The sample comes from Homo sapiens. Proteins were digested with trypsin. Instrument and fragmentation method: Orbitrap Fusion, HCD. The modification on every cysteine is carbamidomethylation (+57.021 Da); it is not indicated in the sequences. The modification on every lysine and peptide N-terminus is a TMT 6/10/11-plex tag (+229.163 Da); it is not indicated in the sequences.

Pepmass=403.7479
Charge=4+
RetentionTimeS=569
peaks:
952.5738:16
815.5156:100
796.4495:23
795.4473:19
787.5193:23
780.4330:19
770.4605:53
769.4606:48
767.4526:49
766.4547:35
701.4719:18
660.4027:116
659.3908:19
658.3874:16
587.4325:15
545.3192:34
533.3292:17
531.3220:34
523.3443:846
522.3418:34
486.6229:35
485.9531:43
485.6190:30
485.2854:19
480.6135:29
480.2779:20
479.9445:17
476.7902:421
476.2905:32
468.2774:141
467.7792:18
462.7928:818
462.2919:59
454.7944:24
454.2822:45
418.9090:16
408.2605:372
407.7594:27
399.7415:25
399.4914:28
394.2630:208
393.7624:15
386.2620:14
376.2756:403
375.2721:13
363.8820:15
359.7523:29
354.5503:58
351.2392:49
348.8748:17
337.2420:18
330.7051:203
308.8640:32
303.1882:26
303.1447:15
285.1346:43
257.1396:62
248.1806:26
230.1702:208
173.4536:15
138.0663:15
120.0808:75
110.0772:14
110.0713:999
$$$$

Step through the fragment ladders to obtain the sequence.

The precursor appears at m/z 403.7479 with charge 4+; its neutral mass is 1610.962 Da.

y series | from C-terminus | start H2O + H+ (19.018):
y1 376.2756: +357.2578 = K(+229.16)
y2 523.3443: +147.0687 = F
y3 660.4027: +137.0584 = H
Interval from the last y ion to the full peptide (MH+): 951.57 = a gap, not read here

b series (read from the N-terminus; start 1.007, a proton):
b1 587.4325: +586.4252 = K(+229.16) with the terminal +229.16
b2 701.4719: +114.0394 = N
b3 815.5156: +114.0437 = N
b4 952.5738: +137.0582 = H
Spacing between the final b ion and MH+ minus water: 641.39 = a gap, not read here

Matched peptide: KNNHHFK. Calculated mass: 1610.961 Da.

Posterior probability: 99%
Peak identities: imm(H) 110.0713, imm(F) 120.0808, cleaved tag 230.1702, HF-28 internal 257.1396, HF internal 285.1346, y3^2 330.7051, b2^2 351.2392, b5^3 363.8820, y1 376.2756, p-17^4 399.4914, p-17^4 iso1 399.7415, b3^2 408.2605, b4-17^2 468.2774, b4^2 476.7902, y2 523.3443, b5^2 545.3192, b1 587.4325, y3 660.4027, b2 701.4719, y4-17 780.4330, a3 787.5193, b3 815.5156, b4 952.5738